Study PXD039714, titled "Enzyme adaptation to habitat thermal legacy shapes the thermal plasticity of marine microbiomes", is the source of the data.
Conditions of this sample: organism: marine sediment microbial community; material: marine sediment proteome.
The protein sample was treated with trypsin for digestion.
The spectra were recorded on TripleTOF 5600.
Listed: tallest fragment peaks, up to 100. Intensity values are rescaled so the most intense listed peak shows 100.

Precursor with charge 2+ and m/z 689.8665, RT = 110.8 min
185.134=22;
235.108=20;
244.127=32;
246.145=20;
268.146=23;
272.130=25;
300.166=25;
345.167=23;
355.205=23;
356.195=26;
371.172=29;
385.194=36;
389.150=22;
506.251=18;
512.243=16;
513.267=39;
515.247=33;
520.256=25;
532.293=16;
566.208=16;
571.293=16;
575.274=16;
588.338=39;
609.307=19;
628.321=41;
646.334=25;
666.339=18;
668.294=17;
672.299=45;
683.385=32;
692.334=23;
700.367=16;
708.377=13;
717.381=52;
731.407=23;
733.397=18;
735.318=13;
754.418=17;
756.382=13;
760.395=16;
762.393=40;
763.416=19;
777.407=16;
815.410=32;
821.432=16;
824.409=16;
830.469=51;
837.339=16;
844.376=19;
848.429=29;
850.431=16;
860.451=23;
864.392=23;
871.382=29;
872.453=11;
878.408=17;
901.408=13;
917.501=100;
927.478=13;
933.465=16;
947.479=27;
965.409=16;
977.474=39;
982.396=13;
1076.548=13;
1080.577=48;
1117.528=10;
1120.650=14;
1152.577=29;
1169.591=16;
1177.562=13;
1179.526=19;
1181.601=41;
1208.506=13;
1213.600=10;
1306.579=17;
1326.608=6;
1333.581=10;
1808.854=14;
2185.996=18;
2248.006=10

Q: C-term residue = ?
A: R, that is, arginine.

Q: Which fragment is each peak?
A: y5 at 646.334, y6 at 717.381, y7 at 830.469, y8 at 917.501, b2 at 235.108, b8 at 733.397, b10 at 977.474, y6-NH3 at 700.367

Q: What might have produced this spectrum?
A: FSGGLSIAPM(+15.99)NLR
Certainty: good
Alternative assignments: none